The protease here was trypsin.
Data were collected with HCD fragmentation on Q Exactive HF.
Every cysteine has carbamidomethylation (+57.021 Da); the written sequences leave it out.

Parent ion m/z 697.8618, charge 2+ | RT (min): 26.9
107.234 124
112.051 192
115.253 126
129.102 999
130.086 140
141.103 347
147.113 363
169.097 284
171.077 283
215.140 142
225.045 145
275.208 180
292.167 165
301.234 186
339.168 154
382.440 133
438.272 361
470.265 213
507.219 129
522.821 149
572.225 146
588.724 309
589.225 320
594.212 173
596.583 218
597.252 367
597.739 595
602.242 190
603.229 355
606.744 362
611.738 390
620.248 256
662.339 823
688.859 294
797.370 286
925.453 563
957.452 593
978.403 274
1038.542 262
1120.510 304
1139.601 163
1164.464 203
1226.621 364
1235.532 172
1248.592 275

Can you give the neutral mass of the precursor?
It is 1393.709 Da, since (m/z − 1.00728) × 2 gives that value.

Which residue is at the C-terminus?
Residue: lysine (K).

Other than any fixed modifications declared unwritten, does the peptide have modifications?
No reportable modification.

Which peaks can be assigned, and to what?
147.11 y1 +K; 275.21 y2 +K; 438.27 y3 +Y; 797.37 y6 +DED; 925.45 y7 +K; 1038.54 y8 +L; 1139.60 y9 +T; 1226.62 y10 +S; 662.34 y11²⁺ +P; 169.10 b2 +AP; 470.27 b5 +STL; 957.45 b9; 1120.51 b10 +Y; 1248.59 b11 +K; 129.10 y1-H2O; 130.09 y1-NH3; 339.17 b4-H2O; 141.10 a2; 688.86 precursor-H2O²⁺; 215.14 internal TL; 292.17 internal YK

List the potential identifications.
APSTLKDEDYKK
Confidence: 99%
Other possibilities: none found

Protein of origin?
Chaperone protein HtpG (PBR_1050, D8DST1), residues 233 to 244.

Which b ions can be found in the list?
b2, b5, b9, b10 and b11.

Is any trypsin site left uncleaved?
2, namely after K6 and K11.

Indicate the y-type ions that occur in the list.
y1, y2, y3, y6, y7, y8, y9, y10 and y11.